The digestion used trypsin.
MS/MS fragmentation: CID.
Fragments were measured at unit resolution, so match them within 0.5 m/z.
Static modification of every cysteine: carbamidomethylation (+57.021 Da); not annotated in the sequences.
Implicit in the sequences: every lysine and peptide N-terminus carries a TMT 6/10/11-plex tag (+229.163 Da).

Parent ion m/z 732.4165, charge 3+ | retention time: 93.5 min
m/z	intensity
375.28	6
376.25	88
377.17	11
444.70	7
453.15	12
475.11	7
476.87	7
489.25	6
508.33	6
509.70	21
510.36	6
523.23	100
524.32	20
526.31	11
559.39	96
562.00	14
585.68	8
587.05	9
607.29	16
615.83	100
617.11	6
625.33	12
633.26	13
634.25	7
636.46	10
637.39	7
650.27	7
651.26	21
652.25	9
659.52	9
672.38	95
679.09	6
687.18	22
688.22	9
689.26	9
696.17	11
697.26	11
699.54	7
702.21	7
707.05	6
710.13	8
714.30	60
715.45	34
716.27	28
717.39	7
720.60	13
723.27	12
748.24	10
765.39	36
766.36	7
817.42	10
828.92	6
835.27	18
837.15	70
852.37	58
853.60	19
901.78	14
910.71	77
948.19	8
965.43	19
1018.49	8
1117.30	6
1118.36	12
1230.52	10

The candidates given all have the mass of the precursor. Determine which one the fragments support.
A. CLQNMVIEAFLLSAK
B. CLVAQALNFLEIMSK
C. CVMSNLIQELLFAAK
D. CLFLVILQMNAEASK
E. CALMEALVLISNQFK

E, that is, CALMEALVLISNQFK.

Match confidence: almost certain
Fragment assignments:
* 376.25 = y1
* 523.23 = y2
* 651.26 = y3
* 765.39 = y4
* 852.37 = y5
* 965.43 = y6
* 453.15 = b6^2+
* 1018.49 = b7
* 509.70 = b7^2+
* 559.39 = b8^2+
* 1230.52 = b9
* 615.83 = b9^2+
* 672.38 = b10^2+
* 837.15 = b13^2+
* 910.71 = b14^2+
* 633.26 = y3-18
* 687.18 = b4-18
* 377.17 = y1 isotope
* 524.32 = y2 isotope
* 652.25 = y3 isotope
* 688.22 = b4-18 isotope
* 766.36 = y4 isotope